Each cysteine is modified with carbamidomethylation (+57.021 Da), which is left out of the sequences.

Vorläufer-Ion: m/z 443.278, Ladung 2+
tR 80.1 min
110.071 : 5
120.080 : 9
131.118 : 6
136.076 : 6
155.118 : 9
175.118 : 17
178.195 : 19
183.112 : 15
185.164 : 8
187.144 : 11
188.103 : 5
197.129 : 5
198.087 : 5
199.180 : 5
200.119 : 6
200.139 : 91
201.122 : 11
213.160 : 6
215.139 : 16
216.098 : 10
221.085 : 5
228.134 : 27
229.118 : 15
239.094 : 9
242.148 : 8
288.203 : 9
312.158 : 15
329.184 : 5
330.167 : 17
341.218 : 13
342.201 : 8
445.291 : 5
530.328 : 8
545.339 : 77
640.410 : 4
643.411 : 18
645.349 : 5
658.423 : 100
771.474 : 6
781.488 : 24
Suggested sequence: NLIKELR
Match confidence: about even
Runners-up: NLLTGLVR [less likely]
Different peptides fit this precursor.
Neutral mass: 884.541 Da
Annotated peaks for the leading candidate: y1 = 175.118, y2 = 288.203, y4 = 545.339, y5 = 658.423, b2 = 228.134, b3 = 341.218, y5-H2O = 640.410, a2 = 200.139

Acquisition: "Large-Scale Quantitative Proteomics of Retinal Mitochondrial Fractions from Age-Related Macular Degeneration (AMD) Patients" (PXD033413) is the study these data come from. Origin (species): Homo sapiens. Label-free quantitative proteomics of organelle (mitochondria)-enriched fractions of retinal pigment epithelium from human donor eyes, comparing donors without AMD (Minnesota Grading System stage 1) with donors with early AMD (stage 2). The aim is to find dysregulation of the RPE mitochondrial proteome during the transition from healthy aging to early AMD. Sample details: material: retinal pigment epithelium, organelle-enriched fraction; clinical group: no AMD (Minnesota Grading System stage 1). Protein digestion was performed with trypsin. The peptides were measured on Orbitrap Fusion Lumos.